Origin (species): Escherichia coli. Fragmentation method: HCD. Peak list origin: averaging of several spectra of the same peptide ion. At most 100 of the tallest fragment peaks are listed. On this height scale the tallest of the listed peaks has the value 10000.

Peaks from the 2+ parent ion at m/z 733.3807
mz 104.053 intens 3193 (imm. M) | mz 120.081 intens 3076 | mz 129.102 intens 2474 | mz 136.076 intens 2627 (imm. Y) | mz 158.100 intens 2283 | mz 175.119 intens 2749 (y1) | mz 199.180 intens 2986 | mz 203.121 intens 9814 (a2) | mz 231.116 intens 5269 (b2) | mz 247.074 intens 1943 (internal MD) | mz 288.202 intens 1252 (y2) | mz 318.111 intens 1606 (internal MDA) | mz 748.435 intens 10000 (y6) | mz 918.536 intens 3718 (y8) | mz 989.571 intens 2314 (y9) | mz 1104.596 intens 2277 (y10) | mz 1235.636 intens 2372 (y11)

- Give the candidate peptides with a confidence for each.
  MVMDAGLPYSILR
Assignment confidence: very strong
Could also be: none

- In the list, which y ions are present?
  y1, y2, y6, y8, y9, y10 and y11.

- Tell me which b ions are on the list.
  b2.

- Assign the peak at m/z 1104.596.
  m/z: 1104.596 | Ion: y10 | Description: the last 10 residues (DAGLPYSILR), charge 1+